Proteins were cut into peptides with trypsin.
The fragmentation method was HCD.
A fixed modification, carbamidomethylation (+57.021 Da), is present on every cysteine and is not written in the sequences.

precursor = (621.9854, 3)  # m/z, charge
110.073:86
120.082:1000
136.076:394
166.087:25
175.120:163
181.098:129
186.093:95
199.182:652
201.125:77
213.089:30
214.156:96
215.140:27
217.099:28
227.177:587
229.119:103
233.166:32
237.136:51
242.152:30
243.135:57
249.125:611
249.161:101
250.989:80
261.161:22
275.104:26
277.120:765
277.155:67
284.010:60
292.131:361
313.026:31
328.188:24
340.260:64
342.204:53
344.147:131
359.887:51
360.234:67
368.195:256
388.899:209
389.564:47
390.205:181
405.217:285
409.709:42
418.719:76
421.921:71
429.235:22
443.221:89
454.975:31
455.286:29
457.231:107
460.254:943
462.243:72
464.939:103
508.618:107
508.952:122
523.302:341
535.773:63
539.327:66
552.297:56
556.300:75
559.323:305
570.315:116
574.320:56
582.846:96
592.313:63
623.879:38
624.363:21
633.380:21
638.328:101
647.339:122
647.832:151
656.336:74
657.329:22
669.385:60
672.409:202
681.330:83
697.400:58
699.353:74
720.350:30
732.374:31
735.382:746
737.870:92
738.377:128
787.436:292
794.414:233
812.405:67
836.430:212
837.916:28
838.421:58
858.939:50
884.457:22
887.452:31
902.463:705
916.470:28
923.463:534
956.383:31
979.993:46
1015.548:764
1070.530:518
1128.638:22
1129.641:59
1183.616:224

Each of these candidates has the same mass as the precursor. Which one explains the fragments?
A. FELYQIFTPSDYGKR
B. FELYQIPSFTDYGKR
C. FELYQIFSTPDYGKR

C, i.e. FELYQIFSTPDYGKR. The number of matched b and y ions is 16 for A, 15 for B and 20 for C.

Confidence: 0.99
Fragment annotation:
y1 175.120
y3 360.234
y4 523.302
y5 638.328
y6 735.382
y6++ 368.195
y7 836.430
y7++ 418.719
y8 923.463
y9 1070.530
y9++ 535.773
y10 1183.616
y10++ 592.313
y11++ 656.336
y12++ 737.870
y14++ 858.939
b2 277.120
b3 390.205
b5 681.330
b6 794.414
y7-H2O++ 409.709
y11-H2O++ 647.339
y11-NH3++ 647.832
a2 249.125
int(PD) 213.089
int(QI-CO) 214.156
int(EL-CO) 215.140
int(IF-CO) 233.166
int(QI) 242.152
int(EL) 243.135
int(LY-CO) 249.161
int(IF) 261.161
int(LY) 277.155
int(YQ) 292.131
int(LYQ) 405.217
imm. F 120.082
imm. Y 136.076
y12++ isotope 738.377
Likely also present: LLLDDLVPTSR [z=2] - b2 227.177, b3 340.260, b4 455.286, y4 460.254, y5 559.323, b5 570.315, y6 672.409, y7 787.436, y8 902.463, y9 1015.548, y10 1128.638